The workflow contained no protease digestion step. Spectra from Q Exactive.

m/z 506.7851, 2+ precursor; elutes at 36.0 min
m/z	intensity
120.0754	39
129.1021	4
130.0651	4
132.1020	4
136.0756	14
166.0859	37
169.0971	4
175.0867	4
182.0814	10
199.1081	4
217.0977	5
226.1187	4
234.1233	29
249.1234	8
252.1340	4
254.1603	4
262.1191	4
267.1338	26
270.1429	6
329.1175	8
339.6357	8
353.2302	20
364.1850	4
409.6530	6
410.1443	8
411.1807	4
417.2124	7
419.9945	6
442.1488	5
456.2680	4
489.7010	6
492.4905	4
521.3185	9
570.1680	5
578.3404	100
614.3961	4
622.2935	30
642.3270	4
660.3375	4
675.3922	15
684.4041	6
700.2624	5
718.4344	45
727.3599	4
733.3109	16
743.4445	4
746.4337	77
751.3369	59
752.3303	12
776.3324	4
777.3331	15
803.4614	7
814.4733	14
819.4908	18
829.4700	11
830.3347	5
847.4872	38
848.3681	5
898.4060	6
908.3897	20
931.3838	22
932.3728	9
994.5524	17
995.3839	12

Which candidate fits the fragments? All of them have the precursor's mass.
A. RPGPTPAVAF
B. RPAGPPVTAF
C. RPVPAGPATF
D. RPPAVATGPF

C. Matching b and y ions: 3 for A, 4 for B, 10 for C and 4 for D.

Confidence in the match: firm
Matched peaks:
166.0859 → y1
267.1338 → y2
660.3375 → y7
254.1603 → b2
353.2302 → b3
521.3185 → b5
578.3404 → b6
675.3922 → b7
746.4337 → b8
847.4872 → b9
249.1234 → y2-H2O
417.2124 → y4-H2O
642.3270 → y7-H2O
829.4700 → b9-H2O
718.4344 → a8
226.1187 → internal PAG
Likely interfering peptide: TPAEVRQVL, charge 2, m/z 506.80; its peaks: y1 132.1020, b2 199.1081, b3 270.1429, y5 614.3961, y6 743.4445, y7 814.4733